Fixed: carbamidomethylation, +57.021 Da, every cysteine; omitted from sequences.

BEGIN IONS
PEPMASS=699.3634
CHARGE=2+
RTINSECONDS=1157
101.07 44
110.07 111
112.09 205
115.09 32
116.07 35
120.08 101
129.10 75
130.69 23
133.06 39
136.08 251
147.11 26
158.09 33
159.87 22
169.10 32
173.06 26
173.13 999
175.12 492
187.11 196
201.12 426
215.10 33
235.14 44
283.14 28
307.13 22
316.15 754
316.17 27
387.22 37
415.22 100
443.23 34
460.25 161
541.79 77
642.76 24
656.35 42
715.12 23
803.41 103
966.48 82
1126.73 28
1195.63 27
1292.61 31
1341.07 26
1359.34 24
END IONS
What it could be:
  SLDVYFGRPTSR (fairly high)
PTMs: none
Molecular formula: C62H96N18O19
Theoretical neutral mass: 1396.7099 Da
Intensity explained: 84%
Backbone bonds with an ion: 5 of 11
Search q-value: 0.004
Taxon: Vibrio anguillarum
Order taken from the database: S1-L2, Y5-R8, P9-S11
Fragment ions: 175.12 y1 +R, 460.25 y4 +PTS, 541.79 y9 2+, 201.12 b2 +SL, 316.15 b3 +D, 415.22 b4 +V, 158.09 y1-NH3, 443.23 y4-NH3, 656.35 y6-NH3, 803.41 y7-NH3, 966.48 y8-NH3, 173.13 a2, 387.22 a4, 187.11 internal-DV-CO, 215.10 internal-DV, 112.09 R-NH3 immonium, 120.08 F immonium, 136.08 Y immonium

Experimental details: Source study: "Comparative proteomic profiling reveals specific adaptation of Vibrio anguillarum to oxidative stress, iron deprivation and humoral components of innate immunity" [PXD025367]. Sample species: Vibrio anguillarum. The digestion used trypsin. How were the spectra acquired? On Q Exactive, using HCD.